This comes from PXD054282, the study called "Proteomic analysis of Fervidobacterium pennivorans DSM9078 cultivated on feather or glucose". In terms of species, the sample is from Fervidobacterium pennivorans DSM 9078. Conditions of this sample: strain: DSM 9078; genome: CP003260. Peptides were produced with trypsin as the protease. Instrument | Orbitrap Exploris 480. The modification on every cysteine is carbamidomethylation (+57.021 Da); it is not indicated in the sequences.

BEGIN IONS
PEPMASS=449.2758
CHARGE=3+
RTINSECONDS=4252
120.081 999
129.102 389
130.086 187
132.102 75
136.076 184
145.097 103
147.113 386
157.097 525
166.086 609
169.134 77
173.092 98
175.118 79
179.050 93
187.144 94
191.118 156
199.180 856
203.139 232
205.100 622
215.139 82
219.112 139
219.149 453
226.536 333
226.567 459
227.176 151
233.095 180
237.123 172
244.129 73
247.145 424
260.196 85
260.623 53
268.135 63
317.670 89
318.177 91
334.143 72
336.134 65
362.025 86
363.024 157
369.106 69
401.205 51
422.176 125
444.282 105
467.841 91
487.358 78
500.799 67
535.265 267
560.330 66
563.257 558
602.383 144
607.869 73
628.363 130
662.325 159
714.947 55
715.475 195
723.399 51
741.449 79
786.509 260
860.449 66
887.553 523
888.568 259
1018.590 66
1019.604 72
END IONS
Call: LLTMTALDKVIK
Conf.: 0.99
PTMs: none; Elemental formula: C61H112N14O17S; Error: +0.4 ppm; Share of listed intensity explained: 30%; Bonds covered: 9 of 11; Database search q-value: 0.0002; Neutral mass: 1344.806 Da
Assigned peaks: 129.102 is y1-18, 130.086 is y1-17, 147.113 is y1, 199.180 is a2, 227.176 is b2, 260.196 is y2, 334.143 is int TMT, 401.205 is int TALD, 444.282 is y8^2, 487.358 is y4, 500.799 is y9-18^2, 560.330 is y10^2, 602.383 is y5, 607.869 is y11-18^2, 715.475 is y6, 786.509 is y7, 887.553 is y8, 1018.590 is y9